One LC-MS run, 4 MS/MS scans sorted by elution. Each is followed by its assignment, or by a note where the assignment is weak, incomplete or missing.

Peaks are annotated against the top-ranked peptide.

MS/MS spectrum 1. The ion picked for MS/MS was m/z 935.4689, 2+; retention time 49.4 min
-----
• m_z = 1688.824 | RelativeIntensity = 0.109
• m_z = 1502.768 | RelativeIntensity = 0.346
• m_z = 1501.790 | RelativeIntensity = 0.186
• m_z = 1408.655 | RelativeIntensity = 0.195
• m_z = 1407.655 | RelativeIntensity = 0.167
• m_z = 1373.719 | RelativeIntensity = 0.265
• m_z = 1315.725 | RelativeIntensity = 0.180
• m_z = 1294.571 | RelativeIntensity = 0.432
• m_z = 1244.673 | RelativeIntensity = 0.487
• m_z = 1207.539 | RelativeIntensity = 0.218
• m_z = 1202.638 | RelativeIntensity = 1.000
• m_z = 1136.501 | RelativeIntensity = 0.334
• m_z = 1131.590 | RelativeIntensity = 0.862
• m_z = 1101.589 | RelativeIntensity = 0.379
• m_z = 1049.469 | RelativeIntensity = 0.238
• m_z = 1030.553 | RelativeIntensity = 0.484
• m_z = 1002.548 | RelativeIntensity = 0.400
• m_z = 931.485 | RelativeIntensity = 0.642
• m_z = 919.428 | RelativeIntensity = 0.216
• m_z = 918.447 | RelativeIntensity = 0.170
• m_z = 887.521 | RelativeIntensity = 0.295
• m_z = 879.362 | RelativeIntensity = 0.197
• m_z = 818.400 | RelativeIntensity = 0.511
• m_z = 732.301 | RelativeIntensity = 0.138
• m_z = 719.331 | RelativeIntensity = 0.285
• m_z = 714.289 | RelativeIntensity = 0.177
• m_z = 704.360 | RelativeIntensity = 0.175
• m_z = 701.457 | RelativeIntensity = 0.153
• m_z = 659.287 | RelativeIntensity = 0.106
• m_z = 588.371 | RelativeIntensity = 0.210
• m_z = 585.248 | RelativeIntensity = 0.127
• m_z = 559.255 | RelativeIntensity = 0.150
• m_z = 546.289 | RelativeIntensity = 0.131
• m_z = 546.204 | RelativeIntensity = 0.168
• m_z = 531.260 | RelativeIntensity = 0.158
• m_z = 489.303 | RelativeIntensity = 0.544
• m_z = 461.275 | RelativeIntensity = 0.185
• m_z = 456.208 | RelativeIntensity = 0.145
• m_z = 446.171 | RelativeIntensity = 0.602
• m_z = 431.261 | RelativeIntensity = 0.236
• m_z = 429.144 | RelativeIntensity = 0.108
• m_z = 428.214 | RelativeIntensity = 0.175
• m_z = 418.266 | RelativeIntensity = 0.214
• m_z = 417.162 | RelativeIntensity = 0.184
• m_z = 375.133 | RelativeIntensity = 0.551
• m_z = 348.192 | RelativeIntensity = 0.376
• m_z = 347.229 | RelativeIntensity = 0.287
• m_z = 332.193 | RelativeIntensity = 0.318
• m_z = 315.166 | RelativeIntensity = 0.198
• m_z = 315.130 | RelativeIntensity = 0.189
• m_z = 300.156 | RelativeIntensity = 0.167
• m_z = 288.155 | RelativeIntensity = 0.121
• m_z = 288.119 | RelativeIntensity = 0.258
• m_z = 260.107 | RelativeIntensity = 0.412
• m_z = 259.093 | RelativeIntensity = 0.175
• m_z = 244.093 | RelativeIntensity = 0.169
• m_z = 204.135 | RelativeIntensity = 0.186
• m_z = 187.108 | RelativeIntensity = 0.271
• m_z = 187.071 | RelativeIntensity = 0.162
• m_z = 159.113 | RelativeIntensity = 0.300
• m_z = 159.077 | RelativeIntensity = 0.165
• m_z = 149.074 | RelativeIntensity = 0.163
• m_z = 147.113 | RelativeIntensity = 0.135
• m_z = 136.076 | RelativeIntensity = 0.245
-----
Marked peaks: 719.331 -> y_7 | 879.362 -> y_8 +C[Carbamidomethyl] | 1049.469 -> y_10 +GL | 1136.501 -> y_11 +S | 1207.539 -> y_12 +A | 1294.571 -> y_13 +S | 1407.655 -> y_14 +L | 348.192 -> b_3 +LAY | 461.275 -> b_4 +L | 1131.590 -> b_11-H2O | 136.076 -> immonium Y | 1408.655 -> y_14 M+1
Sequences that fit:
- LAYLLSASGLC[Carbamidomethyl]PSSSEGR with an M+2 precursor: high
Elemental formula: C79H130N22O28S | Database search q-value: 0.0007 | Measured neutral mass: 1868.923 Da (M+2 peak)

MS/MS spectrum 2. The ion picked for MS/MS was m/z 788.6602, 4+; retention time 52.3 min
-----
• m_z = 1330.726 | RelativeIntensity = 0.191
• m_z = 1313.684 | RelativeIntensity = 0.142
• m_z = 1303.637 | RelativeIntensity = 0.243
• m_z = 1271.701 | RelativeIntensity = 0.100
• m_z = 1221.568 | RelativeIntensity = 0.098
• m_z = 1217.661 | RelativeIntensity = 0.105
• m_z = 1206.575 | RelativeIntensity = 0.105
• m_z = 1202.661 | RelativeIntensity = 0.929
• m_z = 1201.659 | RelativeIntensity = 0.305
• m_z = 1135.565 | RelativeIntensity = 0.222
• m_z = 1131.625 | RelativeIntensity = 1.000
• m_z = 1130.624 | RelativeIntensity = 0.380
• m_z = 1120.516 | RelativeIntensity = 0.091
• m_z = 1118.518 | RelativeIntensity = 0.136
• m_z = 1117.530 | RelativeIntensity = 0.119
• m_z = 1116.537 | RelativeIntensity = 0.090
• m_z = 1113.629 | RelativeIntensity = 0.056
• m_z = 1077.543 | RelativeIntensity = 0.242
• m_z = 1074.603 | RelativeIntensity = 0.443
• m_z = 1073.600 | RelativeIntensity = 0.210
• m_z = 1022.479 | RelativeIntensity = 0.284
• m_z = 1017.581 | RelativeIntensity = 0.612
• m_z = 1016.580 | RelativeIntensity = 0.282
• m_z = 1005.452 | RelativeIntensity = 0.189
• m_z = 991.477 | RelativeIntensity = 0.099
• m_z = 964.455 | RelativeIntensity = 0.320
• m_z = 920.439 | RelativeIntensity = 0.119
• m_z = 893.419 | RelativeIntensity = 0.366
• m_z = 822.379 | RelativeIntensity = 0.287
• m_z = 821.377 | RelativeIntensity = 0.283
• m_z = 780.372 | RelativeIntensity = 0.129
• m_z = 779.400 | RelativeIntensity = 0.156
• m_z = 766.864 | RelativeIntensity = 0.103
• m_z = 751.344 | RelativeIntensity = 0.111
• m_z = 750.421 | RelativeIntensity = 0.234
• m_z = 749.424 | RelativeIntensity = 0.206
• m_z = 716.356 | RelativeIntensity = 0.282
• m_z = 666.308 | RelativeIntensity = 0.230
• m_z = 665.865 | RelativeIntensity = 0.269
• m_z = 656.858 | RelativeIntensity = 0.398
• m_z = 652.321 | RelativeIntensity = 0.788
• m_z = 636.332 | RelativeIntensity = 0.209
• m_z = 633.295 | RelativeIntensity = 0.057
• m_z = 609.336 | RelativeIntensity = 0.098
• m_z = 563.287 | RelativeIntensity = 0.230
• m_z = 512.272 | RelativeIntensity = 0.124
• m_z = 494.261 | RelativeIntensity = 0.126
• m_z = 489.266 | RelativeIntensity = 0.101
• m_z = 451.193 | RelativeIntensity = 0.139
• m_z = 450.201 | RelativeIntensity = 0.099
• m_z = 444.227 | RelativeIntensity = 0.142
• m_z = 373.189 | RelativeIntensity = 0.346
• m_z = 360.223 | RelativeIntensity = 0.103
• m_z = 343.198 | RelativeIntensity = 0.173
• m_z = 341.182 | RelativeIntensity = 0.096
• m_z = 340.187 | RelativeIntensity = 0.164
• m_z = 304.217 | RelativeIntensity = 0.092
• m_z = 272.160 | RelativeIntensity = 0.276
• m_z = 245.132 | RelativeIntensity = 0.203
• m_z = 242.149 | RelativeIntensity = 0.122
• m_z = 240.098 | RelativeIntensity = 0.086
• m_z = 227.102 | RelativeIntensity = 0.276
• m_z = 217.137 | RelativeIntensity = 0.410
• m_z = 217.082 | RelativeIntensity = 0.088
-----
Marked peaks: 494.261 -> y_4 | 666.308 -> y_6 +GD | 779.400 -> y_7 +L | 1022.479 -> y_9 +QD | 1135.565 -> y_10 +I | 272.160 -> b_3 +SAI | 343.198 -> b_4 +A | 563.287 -> b_6 +YG | 1113.629 -> b_11 | 1271.701 -> b_13 +GT | 1005.452 -> y_9-NH3 | 1313.684 -> y_25-H2O++
Sequences that fit:
- SAIAYGVRPVVGTTGLSEQQIQDLGDFAEK with an M+2 precursor: high
Elemental formula: C138H221N37O47 | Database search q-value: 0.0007 | Measured neutral mass: 3150.612 Da (M+2 peak)

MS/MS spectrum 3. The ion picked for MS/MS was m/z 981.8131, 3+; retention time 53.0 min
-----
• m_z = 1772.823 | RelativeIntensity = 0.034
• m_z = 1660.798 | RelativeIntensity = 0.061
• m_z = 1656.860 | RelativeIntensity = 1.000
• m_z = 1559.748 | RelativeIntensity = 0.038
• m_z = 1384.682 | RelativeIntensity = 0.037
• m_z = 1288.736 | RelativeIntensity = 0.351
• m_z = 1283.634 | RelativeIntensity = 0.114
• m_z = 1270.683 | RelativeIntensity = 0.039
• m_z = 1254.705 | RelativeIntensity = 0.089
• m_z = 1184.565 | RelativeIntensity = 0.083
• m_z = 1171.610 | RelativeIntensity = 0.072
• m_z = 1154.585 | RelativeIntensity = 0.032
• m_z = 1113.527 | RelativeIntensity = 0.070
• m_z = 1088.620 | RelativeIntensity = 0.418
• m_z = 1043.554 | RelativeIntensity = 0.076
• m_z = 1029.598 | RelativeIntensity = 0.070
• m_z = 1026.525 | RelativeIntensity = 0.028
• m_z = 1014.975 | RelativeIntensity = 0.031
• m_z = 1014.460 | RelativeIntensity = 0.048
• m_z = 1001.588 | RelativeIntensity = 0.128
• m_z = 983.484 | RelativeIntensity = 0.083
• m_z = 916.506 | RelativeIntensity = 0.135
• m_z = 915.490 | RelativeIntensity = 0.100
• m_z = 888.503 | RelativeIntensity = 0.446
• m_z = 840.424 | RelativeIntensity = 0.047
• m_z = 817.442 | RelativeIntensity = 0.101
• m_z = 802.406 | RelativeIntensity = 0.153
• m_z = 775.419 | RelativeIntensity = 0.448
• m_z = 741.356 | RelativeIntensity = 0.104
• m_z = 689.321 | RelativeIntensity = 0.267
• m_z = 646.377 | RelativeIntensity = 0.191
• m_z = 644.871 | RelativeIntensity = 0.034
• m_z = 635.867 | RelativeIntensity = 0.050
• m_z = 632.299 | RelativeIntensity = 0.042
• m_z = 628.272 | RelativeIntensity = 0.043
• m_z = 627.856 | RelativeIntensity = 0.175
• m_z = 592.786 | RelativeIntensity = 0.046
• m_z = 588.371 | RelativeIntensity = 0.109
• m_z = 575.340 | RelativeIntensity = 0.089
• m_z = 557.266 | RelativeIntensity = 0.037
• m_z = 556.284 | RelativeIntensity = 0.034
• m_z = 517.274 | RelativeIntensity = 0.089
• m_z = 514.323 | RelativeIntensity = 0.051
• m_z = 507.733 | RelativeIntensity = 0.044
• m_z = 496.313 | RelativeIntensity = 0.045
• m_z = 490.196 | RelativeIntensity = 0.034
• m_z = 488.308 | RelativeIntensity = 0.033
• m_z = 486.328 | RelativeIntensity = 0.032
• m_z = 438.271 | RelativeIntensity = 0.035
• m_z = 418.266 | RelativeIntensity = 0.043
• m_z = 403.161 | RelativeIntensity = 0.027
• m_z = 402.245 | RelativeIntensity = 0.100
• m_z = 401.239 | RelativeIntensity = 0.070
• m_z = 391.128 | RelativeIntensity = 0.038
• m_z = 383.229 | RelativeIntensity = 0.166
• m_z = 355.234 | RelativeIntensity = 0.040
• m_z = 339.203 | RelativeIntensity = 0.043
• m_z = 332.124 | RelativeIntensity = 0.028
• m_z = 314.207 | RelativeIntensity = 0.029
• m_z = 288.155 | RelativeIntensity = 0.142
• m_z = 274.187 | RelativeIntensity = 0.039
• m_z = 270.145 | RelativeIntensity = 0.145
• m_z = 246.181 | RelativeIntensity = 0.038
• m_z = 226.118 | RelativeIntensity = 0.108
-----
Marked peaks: 274.187 -> y_2 +VR | 402.245 -> y_3 +Q | 517.274 -> y_4 +N[Deamidated] | 632.299 -> y_5 +D | 689.321 -> y_6 +G | 802.406 -> y_7 +L | 915.490 -> y_8 +L | 1043.554 -> y_9 +Q | 1171.610 -> y_10 +Q | 1270.683 -> y_11 +V | 1559.748 -> y_13 +C[Carbamidomethyl]E | 1660.798 -> y_14 +T | 556.284 -> b_5 | 1014.460 -> b_10 | 507.733 -> b_10++ | 1113.527 -> b_11 +V | 557.266 -> b_11++ | 1184.565 -> b_12 +A | 592.786 -> b_12++ | 1283.634 -> b_13 +V | 1384.682 -> b_14 +T | 1772.823 -> b_17 +C[Carbamidomethyl]EV | 1014.975 -> b_19++ +QQ | 1026.525 -> y_9-NH3 | 1154.585 -> y_10-NH3 | 355.234 -> internal QLL | 391.128 -> internal TC[Carbamidomethyl]E | 490.196 -> internal VTC[Carbamidomethyl]E
Sequences that fit:
- VQGRN[Deamidated]SAGNEVAVTC[Carbamidomethyl]EVQQLLGDN[Deamidated]QVR: moderate
- VQ[Deamidated]GRNSAGNEVAVTC[Carbamidomethyl]EVQQLLGDN[Deamidated]QVR: very low
Measured neutral mass: 2942.417 Da

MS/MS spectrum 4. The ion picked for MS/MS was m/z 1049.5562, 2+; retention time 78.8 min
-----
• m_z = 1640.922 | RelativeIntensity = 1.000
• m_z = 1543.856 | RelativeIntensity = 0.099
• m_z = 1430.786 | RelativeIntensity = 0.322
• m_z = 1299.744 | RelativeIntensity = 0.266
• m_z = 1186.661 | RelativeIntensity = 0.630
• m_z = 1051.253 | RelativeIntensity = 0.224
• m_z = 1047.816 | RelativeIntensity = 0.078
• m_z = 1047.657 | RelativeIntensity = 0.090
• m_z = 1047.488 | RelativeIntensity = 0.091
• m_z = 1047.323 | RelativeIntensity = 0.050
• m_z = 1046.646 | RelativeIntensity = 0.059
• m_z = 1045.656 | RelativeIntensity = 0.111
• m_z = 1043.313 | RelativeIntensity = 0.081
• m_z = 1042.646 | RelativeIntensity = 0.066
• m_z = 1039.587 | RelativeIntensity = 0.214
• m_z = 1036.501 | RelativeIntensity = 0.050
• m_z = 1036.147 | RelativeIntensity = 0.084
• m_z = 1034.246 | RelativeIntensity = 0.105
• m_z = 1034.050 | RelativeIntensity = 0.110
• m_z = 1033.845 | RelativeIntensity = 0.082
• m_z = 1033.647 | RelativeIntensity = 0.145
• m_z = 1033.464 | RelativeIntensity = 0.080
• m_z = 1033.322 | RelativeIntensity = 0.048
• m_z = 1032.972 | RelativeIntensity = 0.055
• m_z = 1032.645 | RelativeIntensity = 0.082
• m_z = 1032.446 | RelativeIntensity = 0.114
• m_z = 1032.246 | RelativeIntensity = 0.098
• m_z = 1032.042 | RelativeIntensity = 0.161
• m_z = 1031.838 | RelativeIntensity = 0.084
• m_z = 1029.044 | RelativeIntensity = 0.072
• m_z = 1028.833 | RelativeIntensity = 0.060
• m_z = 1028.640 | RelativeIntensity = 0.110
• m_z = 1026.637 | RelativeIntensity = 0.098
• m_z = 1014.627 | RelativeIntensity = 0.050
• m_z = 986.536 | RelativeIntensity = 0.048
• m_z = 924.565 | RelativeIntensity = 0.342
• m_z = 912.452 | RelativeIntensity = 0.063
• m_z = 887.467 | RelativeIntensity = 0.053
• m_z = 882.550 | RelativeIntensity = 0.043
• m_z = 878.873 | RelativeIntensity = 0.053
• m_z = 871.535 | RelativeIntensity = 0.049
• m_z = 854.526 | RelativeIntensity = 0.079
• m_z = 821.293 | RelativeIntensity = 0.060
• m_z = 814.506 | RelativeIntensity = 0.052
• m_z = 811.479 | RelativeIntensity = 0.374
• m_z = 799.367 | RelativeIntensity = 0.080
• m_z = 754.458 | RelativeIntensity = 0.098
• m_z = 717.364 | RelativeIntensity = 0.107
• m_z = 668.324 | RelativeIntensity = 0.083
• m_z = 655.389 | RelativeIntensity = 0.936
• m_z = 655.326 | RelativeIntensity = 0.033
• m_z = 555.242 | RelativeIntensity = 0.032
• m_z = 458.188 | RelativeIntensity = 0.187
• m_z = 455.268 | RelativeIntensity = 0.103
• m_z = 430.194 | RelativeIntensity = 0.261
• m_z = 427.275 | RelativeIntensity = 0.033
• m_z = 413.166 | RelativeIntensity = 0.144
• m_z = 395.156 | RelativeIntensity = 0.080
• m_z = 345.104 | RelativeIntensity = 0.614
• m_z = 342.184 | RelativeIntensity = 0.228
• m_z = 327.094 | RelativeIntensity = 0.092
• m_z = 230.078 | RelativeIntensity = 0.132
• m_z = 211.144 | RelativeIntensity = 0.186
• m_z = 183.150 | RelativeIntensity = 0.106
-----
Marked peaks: 655.389 -> y_6 | 754.458 -> y_7 +V | 811.479 -> y_8 +G | 924.565 -> y_9 +L | 1039.587 -> y_10 +D | 1186.661 -> y_11 +F | 1299.744 -> y_12 +I | 1430.786 -> y_13 +M | 1543.856 -> y_14 +I | 1640.922 -> y_15 +P | 230.078 -> b_2 +DN | 345.104 -> b_3 +N[Deamidated] | 458.188 -> b_4 +I | 555.242 -> b_5 +P | 668.324 -> b_6 +I | 799.367 -> b_7 +M | 912.452 -> b_8 +I | 327.094 -> b_3-H2O | 430.194 -> a_4 | 183.150 -> internal IP-CO | 211.144 -> internal IP | 342.184 -> internal PIM | 455.268 -> internal IPIM | 717.364 -> internal PIMIFD
Sequences that fit:
- DNN[Deamidated]IPIMIFDLGVPGNIVR: high
Elemental formula: C94H152N24O28S | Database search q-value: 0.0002 | Measured neutral mass: 2097.098 Da

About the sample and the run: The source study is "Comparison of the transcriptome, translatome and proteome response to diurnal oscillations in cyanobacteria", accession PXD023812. Organism of origin: Synechocystis sp. PCC 6803 substr. GT-I. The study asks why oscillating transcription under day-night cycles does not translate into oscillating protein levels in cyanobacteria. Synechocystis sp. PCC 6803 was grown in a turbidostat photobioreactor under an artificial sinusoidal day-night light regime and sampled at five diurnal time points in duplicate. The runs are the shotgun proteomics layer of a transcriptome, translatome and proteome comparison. Proteins were digested with trypsin. Acquired on Q Exactive HF with HCD.